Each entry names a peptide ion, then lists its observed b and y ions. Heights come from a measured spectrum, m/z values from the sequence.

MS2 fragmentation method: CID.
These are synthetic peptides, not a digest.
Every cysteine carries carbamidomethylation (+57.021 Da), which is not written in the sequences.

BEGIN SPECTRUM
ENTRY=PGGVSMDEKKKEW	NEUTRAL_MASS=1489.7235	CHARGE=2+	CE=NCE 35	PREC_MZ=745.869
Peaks
1. 311.17 = 11 "b4"
2. 334.14 = 4 "y2"
3. 398.20 = 3 "b5"
4. 462.23 = 19 "y3"
5. 515.26 = 3 "b10^2+"
6. 529.24 = 4 "b6"
7. 579.30 = 19 "b11^2+"
8. 590.33 = 23 "y4"
9. 640.32 = 16 "y10^2+"
10. 643.82 = 62 "b12^2+"
11. 644.27 = 100 "b7"
12. 668.83 = 34 "y11^2+"
13. 697.34 = 8 "y12^2+"
14. 718.42 = 22 "y5"
15. 773.31 = 5 "b8"
16. 847.47 = 25 "y6"
17. 901.41 = 15 "b9"
18. 962.49 = 16 "y7"
19. 1029.50 = 24 "b10"
20. 1093.53 = 12 "y8"
21. 1157.60 = 22 "b11"
22. 1180.57 = 37 "y9"
23. 1279.64 = 2 "y10"
24. 1286.64 = 1 "b12"
25. 1336.66 = 3 "y11"
END SPECTRUM

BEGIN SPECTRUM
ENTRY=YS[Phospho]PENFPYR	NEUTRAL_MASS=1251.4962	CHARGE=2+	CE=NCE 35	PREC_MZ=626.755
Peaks
1. 291.66 = 2 "y4^2+"
2. 331.07 = 42 "b2"
3. 338.18 = 7 "y2"
4. 348.68 = 2 "y5^2+"
5. 413.20 = 4 "y6^2+"
6. 428.12 = 3 "b3"
7. 435.24 = 80 "y3"
8. 461.72 = 40 "y7^2+"
9. 545.22 = 17 "y8^2+"
10. 557.16 = 8 "b4"
11. 582.30 = 73 "y4"
12. 671.21 = 13 "b5"
13. 696.35 = 21 "y5"
14. 818.28 = 12 "b6"
15. 825.39 = 7 "y6"
16. 922.44 = 100 "y7"
17. 1078.39 = 2 "b8"
18. 1089.44 = 3 "y8"
END SPECTRUM

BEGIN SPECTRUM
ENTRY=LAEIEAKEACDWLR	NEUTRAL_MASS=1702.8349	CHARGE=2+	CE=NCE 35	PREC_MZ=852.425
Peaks
1. 288.20 = 4 "y2"
2. 314.17 = 21 "b3"
3. 427.26 = 5 "b4"
4. 442.74 = 2 "b8^2+"
5. 474.28 = 60 "y3"
6. 475.21 = 17 "y7^2+"
7. 539.26 = 6 "y8^2+"
8. 556.30 = 10 "b5"
9. 558.27 = 3 "b10^2+"
10. 574.78 = 18 "y9^2+"
11. 589.31 = 12 "y4"
12. 627.33 = 16 "b6"
13. 639.30 = 13 "y10^2+"
14. 695.84 = 62 "y11^2+"
15. 708.83 = 1 "b12^2+"
16. 749.34 = 28 "y5"
17. 755.43 = 8 "b7"
18. 760.36 = 39 "y12^2+"
19. 765.37 = 5 "b13^2+"
20. 795.88 = 27 "y13^2+"
21. 820.38 = 79 "y6"
22. 884.47 = 21 "b8"
23. 949.42 = 100 "y7"
24. 955.51 = 14 "b9"
25. 1077.51 = 61 "y8"
26. 1115.54 = 6 "b10"
27. 1148.55 = 74 "y9"
28. 1230.57 = 50 "b11"
29. 1277.59 = 46 "y10"
30. 1390.68 = 5 "y11"
31. 1416.65 = 4 "b12"
32. 1519.72 = 1 "y12"
33. 1529.73 = 7 "b13"
END SPECTRUM

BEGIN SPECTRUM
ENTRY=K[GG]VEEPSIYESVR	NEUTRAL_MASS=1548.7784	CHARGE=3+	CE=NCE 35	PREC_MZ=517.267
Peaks
1. 175.12 = 3 "y1"
2. 245.63 = 2 "y4^2+"
3. 274.19 = 5 "y2"
4. 327.17 = 50 "y5^2+"
5. 342.21 = 4 "b2"
6. 349.18 = 2 "b5^2+"
7. 361.22 = 26 "y3"
8. 383.71 = 33 "y6^2+"
9. 392.70 = 12 "b6^2+"
10. 427.22 = 2 "y7^2+"
11. 449.24 = 56 "b7^2+"
12. 471.26 = 5 "b3"
13. 475.75 = 8 "y8^2+"
14. 490.26 = 40 "y4"
15. 530.77 = 28 "b8^2+"
16. 540.27 = 2 "y9^2+"
17. 595.29 = 27 "b9^2+"
18. 600.30 = 8 "b4"
19. 604.79 = 3 "y10^2+"
20. 638.81 = 8 "b10^2+"
21. 653.33 = 100 "y5"
22. 654.33 = 27 "y11^2+"
23. 688.34 = 2 "b11^2+"
24. 697.35 = 2 "b5"
25. 766.41 = 20 "y6"
26. 784.38 = 20 "b6"
27. 853.44 = 1 "y7"
28. 897.47 = 20 "b7"
END SPECTRUM

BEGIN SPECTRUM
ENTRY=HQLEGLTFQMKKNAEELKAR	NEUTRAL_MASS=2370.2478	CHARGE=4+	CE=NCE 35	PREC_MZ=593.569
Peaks
1. 175.12 = 4 "y1"
2. 187.63 = 2 "y3^2+"
3. 244.17 = 4 "y4^2+"
4. 246.16 = 5 "y2"
5. 249.14 = 11 "y6^3+"
6. 254.63 = 2 "b4^2+"
7. 266.12 = 11 "b2"
8. 272.82 = 5 "y7^3+"
9. 308.69 = 5 "y5^2+"
10. 353.54 = 1 "y9^3+"
11. 373.21 = 4 "y6^2+"
12. 374.25 = 14 "y3"
13. 379.21 = 2 "b3"
14. 390.21 = 9 "b7^2+"
15. 408.73 = 5 "y7^2+"
16. 439.92 = 6 "y11^3+"
17. 463.74 = 1 "b8^2+"
18. 465.75 = 11 "y8^2+"
19. 481.26 = 2 "b12^3+"
20. 482.60 = 5 "y12^3+"
21. 487.34 = 24 "y4"
22. 508.25 = 10 "b4"
23. 519.27 = 8 "b13^3+"
24. 527.77 = 14 "b9^2+"
25. 529.80 = 29 "y9^2+"
26. 531.62 = 48 "y13^3+"
27. 542.95 = 4 "b14^3+"
28. 565.27 = 55 "b5"
29. 585.97 = 6 "b15^3+"
30. 603.00 = 5 "y15^3+"
31. 616.38 = 26 "y5"
32. 622.01 = 12 "y16^3+"
33. 628.98 = 5 "b16^3+"
34. 657.34 = 4 "b11^2+"
35. 659.37 = 58 "y11^2+"
36. 665.02 = 30 "y17^3+"
37. 666.68 = 14 "b17^3+"
38. 678.36 = 22 "b6"
39. 702.72 = 100 "y18^3+"
40. 709.37 = 8 "b18^3+"
41. 721.38 = 9 "b12^2+"
42. 723.40 = 39 "y12^2+"
43. 733.05 = 16 "b19^3+"
44. 745.42 = 61 "y6"
45. 778.41 = 5 "b13^2+"
46. 779.40 = 18 "b7"
47. 796.93 = 27 "y13^2+"
48. 813.92 = 10 "b14^2+"
49. 816.46 = 8 "y7"
50. 847.46 = 34 "y14^2+"
51. 878.45 = 9 "b15^2+"
52. 904.00 = 5 "y15^2+"
53. 926.47 = 5 "b8"
54. 930.50 = 11 "y8"
55. 932.51 = 24 "y16^2+"
56. 942.97 = 5 "b16^2+"
57. 997.03 = 16 "y17^2+"
58. 999.51 = 2 "b17^2+"
59. 1054.53 = 4 "b9"
60. 1058.60 = 6 "y9"
61. 1185.57 = 1 "b10"
END SPECTRUM

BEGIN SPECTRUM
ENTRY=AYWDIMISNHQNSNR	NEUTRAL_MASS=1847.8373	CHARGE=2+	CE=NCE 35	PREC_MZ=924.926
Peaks
1. 289.16 = 1 "y2"
2. 376.19 = 4 "y3"
3. 421.19 = 3 "b3"
4. 435.20 = 2 "y7^2+"
5. 478.72 = 1 "y8^2+"
6. 490.24 = 13 "y4"
7. 535.26 = 5 "y9^2+"
8. 536.21 = 18 "b4"
9. 600.78 = 5 "y10^2+"
10. 616.28 = 2 "b10^2+"
11. 618.30 = 18 "y5"
12. 649.30 = 18 "b5"
13. 657.32 = 21 "y11^2+"
14. 714.84 = 13 "y12^2+"
15. 737.33 = 1 "b12^2+"
16. 755.35 = 30 "y6"
17. 780.34 = 27 "b6"
18. 807.88 = 50 "y13^2+"
19. 869.40 = 31 "y7"
20. 889.41 = 7 "y14^2+"
21. 893.42 = 18 "b7"
22. 956.43 = 100 "y8"
23. 980.45 = 3 "b8"
24. 1069.51 = 47 "y9"
25. 1094.50 = 2 "b9"
26. 1200.55 = 52 "y10"
27. 1231.56 = 10 "b10"
28. 1313.64 = 11 "y11"
29. 1359.61 = 11 "b11"
30. 1428.66 = 7 "y12"
31. 1473.66 = 4 "b12"
32. 1560.69 = 3 "b13"
33. 1674.73 = 3 "b14"
END SPECTRUM

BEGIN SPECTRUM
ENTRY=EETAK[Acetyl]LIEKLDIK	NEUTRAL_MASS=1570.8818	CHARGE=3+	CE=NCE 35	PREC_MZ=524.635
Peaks
1. 259.09 = 2 "b2"
2. 260.20 = 27 "y2"
3. 308.71 = 3 "y5^2+"
4. 357.69 = 3 "b6^2+"
5. 373.23 = 4 "y6^2+"
6. 375.22 = 3 "y3"
7. 414.23 = 2 "b7^2+"
8. 429.77 = 16 "y7^2+"
9. 486.31 = 82 "y8^2+"
10. 488.31 = 3 "y4"
11. 571.36 = 100 "y9^2+"
12. 599.34 = 4 "b10^2+"
13. 606.88 = 44 "y10^2+"
14. 656.85 = 13 "b11^2+"
15. 657.41 = 57 "y11^2+"
16. 713.40 = 1 "b12^2+"
17. 721.93 = 5 "y12^2+"
18. 745.45 = 3 "y6"
END SPECTRUM

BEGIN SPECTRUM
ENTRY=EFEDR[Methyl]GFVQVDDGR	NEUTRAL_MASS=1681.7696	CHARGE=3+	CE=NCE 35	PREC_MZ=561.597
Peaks
1. 175.12 = 3 "y1"
2. 232.14 = 33 "y2"
3. 277.12 = 6 "b2"
4. 281.14 = 10 "y5^2+"
5. 345.16 = 42 "y6^2+"
6. 346.16 = 3 "b5^2+"
7. 347.17 = 47 "y3"
8. 394.70 = 28 "y7^2+"
9. 406.16 = 5 "b3"
10. 448.20 = 13 "b7^2+"
11. 462.19 = 100 "y4"
12. 468.23 = 18 "y8^2+"
13. 496.74 = 23 "y9^2+"
14. 497.74 = 35 "b8^2+"
15. 521.19 = 9 "b4"
16. 581.80 = 6 "y10^2+"
17. 611.30 = 32 "b10^2+"
18. 639.32 = 23 "y11^2+"
19. 668.81 = 9 "b11^2+"
20. 689.32 = 100 "y6"
21. 691.30 = 18 "b5"
22. 703.84 = 34 "y12^2+"
23. 726.33 = 14 "b12^2+"
24. 748.33 = 6 "b6"
25. 754.84 = 7 "b13^2+"
26. 777.37 = 9 "y13^2+"
27. 788.39 = 12 "y7"
28. 895.39 = 8 "b7"
29. 994.46 = 9 "b8"
END SPECTRUM

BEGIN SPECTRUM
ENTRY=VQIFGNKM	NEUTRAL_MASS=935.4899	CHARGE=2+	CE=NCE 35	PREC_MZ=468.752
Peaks
1. 150.06 = 6 "y1"
2. 228.13 = 43 "b2"
3. 278.15 = 2 "y2"
4. 341.22 = 18 "b3"
5. 355.19 = 2 "y6^2+"
6. 392.20 = 1 "y3"
7. 394.23 = 8 "b7^2+"
8. 419.22 = 4 "y7^2+"
9. 449.22 = 12 "y4"
10. 488.29 = 4 "b4"
11. 545.31 = 2 "b5"
12. 596.29 = 37 "y5"
13. 659.35 = 2 "b6"
14. 709.37 = 100 "y6"
15. 787.45 = 8 "b7"
16. 837.43 = 2 "y7"
END SPECTRUM

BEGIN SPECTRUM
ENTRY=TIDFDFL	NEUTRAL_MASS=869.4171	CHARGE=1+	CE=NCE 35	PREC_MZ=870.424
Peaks
1. 279.17 = 3 "y2"
2. 330.17 = 9 "b3"
3. 477.23 = 5 "b4"
4. 541.27 = 8 "y4"
5. 592.26 = 43 "b5"
6. 656.29 = 18 "y5"
7. 739.33 = 100 "b6"
END SPECTRUM